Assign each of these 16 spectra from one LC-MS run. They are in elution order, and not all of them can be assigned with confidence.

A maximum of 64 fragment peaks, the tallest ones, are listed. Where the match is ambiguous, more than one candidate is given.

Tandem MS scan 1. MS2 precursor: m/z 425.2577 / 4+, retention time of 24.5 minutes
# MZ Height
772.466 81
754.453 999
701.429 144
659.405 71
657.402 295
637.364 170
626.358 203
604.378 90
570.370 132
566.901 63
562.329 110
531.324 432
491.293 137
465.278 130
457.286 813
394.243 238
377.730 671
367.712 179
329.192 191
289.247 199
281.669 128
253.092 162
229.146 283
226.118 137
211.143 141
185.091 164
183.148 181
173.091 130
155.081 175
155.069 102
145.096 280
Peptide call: ATAPKPAPPLPSLPGRK
Chance of being right: 90%
Precursor error: +1.7 ppm | Observed mass: 1697.002 Da | Residues whose order the peaks leave open: A1-T2, A3-A7, P9-L10, P14-K17
Annotated peaks: 145.096 a(2), 155.081 b(2)-H2O, 173.091 b(2), 183.148 internal PL-CO, 185.091 internal PS, 211.143 internal PL, 226.118 b(3)-H2O, 229.146 y(4)^2, 367.712 b(8)^2, 377.730 y(7)^2, 394.243 internal APKP, 457.286 y(4), 491.293 internal PKPAP, 531.324 y(10)^2, 570.370 y(5), 637.364 b(7), 657.402 y(6), 754.453 y(7)

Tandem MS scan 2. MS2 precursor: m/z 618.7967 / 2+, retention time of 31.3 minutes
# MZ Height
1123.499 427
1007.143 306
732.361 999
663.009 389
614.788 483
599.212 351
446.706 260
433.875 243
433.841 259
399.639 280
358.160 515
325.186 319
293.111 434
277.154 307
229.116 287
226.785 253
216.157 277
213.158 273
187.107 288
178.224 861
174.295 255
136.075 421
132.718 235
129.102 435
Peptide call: IDEFGGSLENR
Chance of being right: 90%
Precursor error: +0.5 ppm | Observed mass: 1235.579 Da | Residues whose order the peaks leave open: G5-R11
Annotated peaks: 229.116 b(2), 358.160 b(3), 732.361 y(7), 1123.499 y(10)

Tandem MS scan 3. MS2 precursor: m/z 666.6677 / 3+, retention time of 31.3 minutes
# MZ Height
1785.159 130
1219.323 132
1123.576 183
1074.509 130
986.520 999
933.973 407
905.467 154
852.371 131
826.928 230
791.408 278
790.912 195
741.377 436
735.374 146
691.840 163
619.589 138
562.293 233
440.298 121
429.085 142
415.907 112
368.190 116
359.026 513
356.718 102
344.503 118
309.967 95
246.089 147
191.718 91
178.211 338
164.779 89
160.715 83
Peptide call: MGGTAVVMQHPESQVLGTR
Chance of being right: 90%
Precursor error: -0.5 ppm | Observed mass: 1996.981 Da | Residues whose order the peaks leave open: T4-A5, M8-Q9, P11-R19
Annotated peaks: 246.089 b(3), 562.293 y(10)^2, 691.840 y(12)^2, 741.377 y(13)^2, 790.912 y(14)^2, 791.408 y(14)^2 isotope, 905.467 y(17)^2, 933.973 y(18)^2, 986.520 y(9), 1123.576 y(10)

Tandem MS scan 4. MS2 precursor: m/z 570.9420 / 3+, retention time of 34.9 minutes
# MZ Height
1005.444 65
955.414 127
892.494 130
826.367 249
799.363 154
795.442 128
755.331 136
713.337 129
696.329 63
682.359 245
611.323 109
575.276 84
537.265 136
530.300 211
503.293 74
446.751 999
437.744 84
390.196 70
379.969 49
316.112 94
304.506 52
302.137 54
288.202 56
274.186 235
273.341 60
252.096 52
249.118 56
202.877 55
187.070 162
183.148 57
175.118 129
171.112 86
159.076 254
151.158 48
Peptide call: LGDGPVHMDTLGEDVR
Chance of being right: 90%
Precursor error: -0.1 ppm | Observed mass: 1709.804 Da | Residues whose order the peaks leave open: G4-L11, G12-D14
Annotated peaks: 171.112 b(2), 175.118 y(1), 274.186 y(2), 575.276 y(5), 713.337 y(13)^2, 799.363 y(15)^2, 1005.444 b(10)-H2O

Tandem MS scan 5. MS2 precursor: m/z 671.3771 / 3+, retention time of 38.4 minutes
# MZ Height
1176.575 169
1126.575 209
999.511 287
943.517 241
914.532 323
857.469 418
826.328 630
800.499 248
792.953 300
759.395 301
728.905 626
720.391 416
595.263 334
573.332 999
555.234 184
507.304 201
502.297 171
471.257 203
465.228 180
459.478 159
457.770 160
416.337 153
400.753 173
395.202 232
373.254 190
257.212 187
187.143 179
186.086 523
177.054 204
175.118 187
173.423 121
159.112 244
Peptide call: ANLEKLASGDVNKVAEVVR
Chance of being right: 99%
Precursor error: +1.6 ppm | Observed mass: 2011.109 Da | Residues whose order the peaks leave open: A1-N2, L6-D10, K13-V14
Annotated peaks: 175.118 y(1), 186.086 b(2), 373.254 y(3), 400.753 y(7)^2, 457.770 y(8)^2, 502.297 y(4), 507.304 y(9)^2, 573.332 y(5), 720.391 b(14)^2, 728.905 y(14)^2, 792.953 y(15)^2, 800.499 y(7), 857.469 y(16)^2, 914.532 y(8), 999.511 b(10)

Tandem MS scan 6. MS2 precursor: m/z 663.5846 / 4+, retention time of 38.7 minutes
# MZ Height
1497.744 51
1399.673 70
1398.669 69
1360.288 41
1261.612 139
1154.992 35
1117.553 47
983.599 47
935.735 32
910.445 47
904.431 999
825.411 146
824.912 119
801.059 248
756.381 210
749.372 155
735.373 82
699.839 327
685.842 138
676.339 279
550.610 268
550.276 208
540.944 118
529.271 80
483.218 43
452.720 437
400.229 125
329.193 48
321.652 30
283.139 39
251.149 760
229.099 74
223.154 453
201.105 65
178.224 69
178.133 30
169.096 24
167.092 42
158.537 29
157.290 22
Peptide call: HLPANAEVTHLDGVGHVPMFEAPGR
Chance of being right: 90%
Precursor error: +0.7 ppm | Observed mass: 2650.309 Da | Residues whose order the peaks leave open: H1-L2, P3-V8, T9-G15, P18-M19, P23-R25
Annotated peaks: 169.096 internal PA, 201.105 internal PM-CO, 223.154 a(2), 229.099 internal PM, 251.149 b(2), 283.139 internal PAN, 329.193 y(3), 400.229 y(4), 452.720 y(8)^2, 483.218 internal PANAE, 529.271 y(5), 550.276 b(16)^3, 550.610 b(16)^3 isotope, 676.339 y(6), 756.381 b(15)^2, 801.059 y(23)^3, 824.912 b(16)^2, 825.411 b(16)^2 isotope, 904.431 y(8), 910.445 y(17)^2

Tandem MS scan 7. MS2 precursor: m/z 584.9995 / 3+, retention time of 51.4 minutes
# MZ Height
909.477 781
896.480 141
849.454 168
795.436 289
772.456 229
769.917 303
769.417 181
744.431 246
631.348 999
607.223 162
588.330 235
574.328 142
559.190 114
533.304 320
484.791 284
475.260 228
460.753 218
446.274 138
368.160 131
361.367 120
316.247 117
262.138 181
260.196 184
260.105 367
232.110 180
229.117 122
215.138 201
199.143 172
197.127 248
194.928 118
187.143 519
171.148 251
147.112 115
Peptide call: VVLLDEPTAALGVAQTR
Chance of being right: 90%
Precursor error: -0.8 ppm | Observed mass: 1751.977 Da | Residues whose order the peaks leave open: L3-A10, A14-R17
Annotated peaks: 171.148 a(2), 199.143 b(2), 475.260 y(4), 574.328 y(5), 631.348 y(6), 744.431 y(7)

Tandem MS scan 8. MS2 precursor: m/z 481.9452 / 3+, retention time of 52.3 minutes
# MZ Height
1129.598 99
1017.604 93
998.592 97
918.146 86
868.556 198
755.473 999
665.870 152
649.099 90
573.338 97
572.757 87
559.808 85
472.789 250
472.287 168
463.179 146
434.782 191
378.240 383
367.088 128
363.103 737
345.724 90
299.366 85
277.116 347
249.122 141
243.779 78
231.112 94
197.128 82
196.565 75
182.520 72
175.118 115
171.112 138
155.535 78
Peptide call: IGEFELPELLKR
Chance of being right: 90%
Precursor error: +0.3 ppm | Observed mass: 1442.814 Da | Residues whose order the peaks leave open: E3-E5, P7-K11
Annotated peaks: 171.112 b(2), 175.118 y(1), 378.240 y(6)^2, 434.782 y(7)^2, 463.179 internal GEFE, 665.870 y(11)^2, 755.473 y(6), 868.556 y(7)

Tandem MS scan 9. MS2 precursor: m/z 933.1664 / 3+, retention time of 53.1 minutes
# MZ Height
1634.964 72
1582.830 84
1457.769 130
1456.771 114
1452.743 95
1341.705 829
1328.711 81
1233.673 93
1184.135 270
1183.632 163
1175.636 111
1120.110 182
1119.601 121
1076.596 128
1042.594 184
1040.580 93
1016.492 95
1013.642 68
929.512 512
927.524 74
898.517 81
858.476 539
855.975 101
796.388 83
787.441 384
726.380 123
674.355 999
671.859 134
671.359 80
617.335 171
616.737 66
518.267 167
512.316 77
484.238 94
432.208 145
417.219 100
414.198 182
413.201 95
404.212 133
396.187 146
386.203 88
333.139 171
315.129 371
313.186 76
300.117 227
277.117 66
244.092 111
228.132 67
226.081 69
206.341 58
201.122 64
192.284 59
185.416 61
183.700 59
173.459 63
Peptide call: SSSAVQSALNAAKLQPSDLAALGVTNQR
Chance of being right: 99%
Precursor error: +1.6 ppm | Observed mass: 2796.477 Da | Residues whose order the peaks leave open: S1-A4, S7-A8, L9-A11, K13-L14, P16-D18, N26-R28
Annotated peaks: 201.122 internal VT, 228.132 internal VQ, 244.092 b(3)-H2O, 300.117 internal PSD, 313.186 internal AALG, 315.129 b(4)-H2O, 333.139 b(4), 386.203 internal SAVQ, 404.212 a(5), 413.201 internal PSDL, 414.198 b(5)-H2O, 417.219 y(3), 432.208 b(5), 484.238 internal PSDLA, 518.267 y(4), 617.335 y(5), 671.359 y(13)^2, 674.355 y(6), 726.380 y(14)-H2O^2, 787.441 y(7), 855.975 y(16)^2, 858.476 y(8), 929.512 y(9), 1016.492 b(11), 1040.580 y(20)^2, 1042.594 y(10), 1119.601 y(22)^2, 1120.110 y(22)^2 isotope, 1183.632 y(23)^2, 1184.135 y(23)^2 isotope, 1328.711 b(14), 1341.705 y(13), 1452.743 y(14)-NH3, 1456.771 b(15), 1457.769 b(15) isotope

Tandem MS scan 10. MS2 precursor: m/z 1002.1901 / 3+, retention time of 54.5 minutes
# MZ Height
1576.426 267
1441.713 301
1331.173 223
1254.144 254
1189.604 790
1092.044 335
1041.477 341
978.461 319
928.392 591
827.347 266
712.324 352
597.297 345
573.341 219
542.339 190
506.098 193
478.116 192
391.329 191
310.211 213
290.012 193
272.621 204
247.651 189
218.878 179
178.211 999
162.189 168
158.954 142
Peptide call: ITLGNQPVLIGRADDSTLVLTDDYASTR
Chance of being right: 90%
Precursor error: -0.9 ppm | Observed mass: 3003.548 Da | Residues whose order the peaks leave open: I1-Q6, P7-I10, G11-D15, S16-V19, Y24-R28
Annotated peaks: 310.211 b(3)-H2O, 597.297 y(5), 712.324 y(6), 827.347 y(7), 928.392 y(8), 978.461 y(18)^2, 1041.477 y(9), 1189.604 y(22)^2, 1441.713 y(13)

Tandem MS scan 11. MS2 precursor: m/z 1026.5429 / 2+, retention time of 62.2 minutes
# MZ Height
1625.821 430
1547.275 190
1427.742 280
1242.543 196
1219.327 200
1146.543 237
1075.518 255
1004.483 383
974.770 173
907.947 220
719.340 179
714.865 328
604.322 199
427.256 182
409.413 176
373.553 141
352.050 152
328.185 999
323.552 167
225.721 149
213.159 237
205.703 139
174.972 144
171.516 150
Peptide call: LVDVPTPLAAAGIDDC[Carbamidomethyl]LVGR
Chance of being right: 90%
Precursor error: -0.4 ppm | Observed mass: 2051.071 Da | Residues whose order the peaks leave open: L1-V2, P5-T6, P7-A9, G12-D14, C16-R20
Annotated peaks: 213.159 b(2), 328.185 b(3), 427.256 b(4), 604.322 y(5), 719.340 y(6), 1004.483 y(9), 1075.518 y(10), 1146.543 y(11), 1427.742 y(14), 1625.821 y(16)

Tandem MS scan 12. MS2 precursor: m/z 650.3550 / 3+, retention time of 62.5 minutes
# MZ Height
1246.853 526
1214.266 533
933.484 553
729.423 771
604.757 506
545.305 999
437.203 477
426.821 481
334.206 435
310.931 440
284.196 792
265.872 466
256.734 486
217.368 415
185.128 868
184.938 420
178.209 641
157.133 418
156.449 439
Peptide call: ALVIGTGFSGLGM[Oxidation]AIELQR
Chance of being right: 90%
Precursor error: -1.0 ppm | Observed mass: 1948.043 Da | Residues whose order the peaks leave open: A1-L2, I4-L11, G12-M13, A14-I15, E16-R19
Annotated peaks: 157.133 a(2), 185.128 b(2), 284.196 b(3), 545.305 y(4), 729.423 y(6), 933.484 y(8)

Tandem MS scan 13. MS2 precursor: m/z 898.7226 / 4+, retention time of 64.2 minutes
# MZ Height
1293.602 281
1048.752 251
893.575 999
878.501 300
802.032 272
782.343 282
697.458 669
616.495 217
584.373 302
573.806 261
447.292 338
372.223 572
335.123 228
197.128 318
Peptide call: GMTPEDRTYLNFDKIETLGTSSEIPVLVLPAGK
Chance of being right: 60%
Observed mass: 3590.861 Da
Annotated peaks: 197.128 internal PV, 372.223 y(4), 447.292 y(9)^2, 584.373 y(6), 697.458 y(7), 893.575 y(9), 1293.602 b(23)^2

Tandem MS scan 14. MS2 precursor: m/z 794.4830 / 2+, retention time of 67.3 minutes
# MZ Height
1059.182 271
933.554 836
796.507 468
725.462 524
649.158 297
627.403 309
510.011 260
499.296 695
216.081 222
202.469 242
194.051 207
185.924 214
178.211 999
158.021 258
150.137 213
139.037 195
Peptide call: LLTDVLHAILPQVR
Chance of being right: 90%
Precursor error: +0.4 ppm | Observed mass: 1586.951 Da | Residues whose order the peaks leave open: L1-L6, P11-R14
Annotated peaks: 499.296 y(4), 725.462 y(6), 796.507 y(7), 933.554 y(8)

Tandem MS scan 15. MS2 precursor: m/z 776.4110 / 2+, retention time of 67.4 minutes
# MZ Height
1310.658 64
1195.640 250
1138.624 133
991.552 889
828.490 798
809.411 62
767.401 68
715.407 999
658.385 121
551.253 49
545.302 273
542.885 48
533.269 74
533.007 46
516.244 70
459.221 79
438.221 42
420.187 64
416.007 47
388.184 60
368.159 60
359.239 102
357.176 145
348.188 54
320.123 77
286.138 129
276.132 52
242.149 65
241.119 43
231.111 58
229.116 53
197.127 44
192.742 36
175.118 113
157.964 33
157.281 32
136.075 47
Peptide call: AGLDGFYLGLGEALR
Chance of being right: 99%
Precursor error: -1.2 ppm | Observed mass: 1550.807 Da | Residues whose order the peaks leave open: A1-L3, G11-E12, A13-L14
Annotated peaks: 136.075 imm Y, 175.118 y(1), 229.116 internal LD, 242.149 b(3), 286.138 internal GLD, 320.123 internal DGF, 357.176 b(4), 359.239 y(3), 368.159 internal GFY, 545.302 y(5), 658.385 y(6), 715.407 y(7), 767.401 parent-H2O^2, 828.490 y(8), 991.552 y(9), 1138.624 y(10), 1195.640 y(11), 1310.658 y(12)

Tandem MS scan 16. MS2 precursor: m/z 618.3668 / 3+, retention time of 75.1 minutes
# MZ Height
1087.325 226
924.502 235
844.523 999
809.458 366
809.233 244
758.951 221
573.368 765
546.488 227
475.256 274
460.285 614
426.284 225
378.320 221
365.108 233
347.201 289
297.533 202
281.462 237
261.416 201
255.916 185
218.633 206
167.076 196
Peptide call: VTPVNATNLVSALLLTAR
Chance of being right: 60%
Observed mass: 1852.079 Da
Annotated peaks: 347.201 y(3), 460.285 y(4), 573.368 y(5), 844.523 y(8)

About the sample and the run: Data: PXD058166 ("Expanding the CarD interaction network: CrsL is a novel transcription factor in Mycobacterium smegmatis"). The sample was taken from Mycolicibacterium smegmatis. Experimental condition: material: cells; genotype: CarD-FLAG; treatment: anhydrotetracycline induction; dose: 1 ng/mL anhydrotetracycline; time: stationary phase (24 h); medium: Middlebrook 7H9 with 0.2% glycerol and 0.05% Tween 80; extract: anti-FLAG immunoprecipitation eluate. The protease used was trypsin. Precursors were fragmented using HCD; instrument: Orbitrap Fusion Lumos.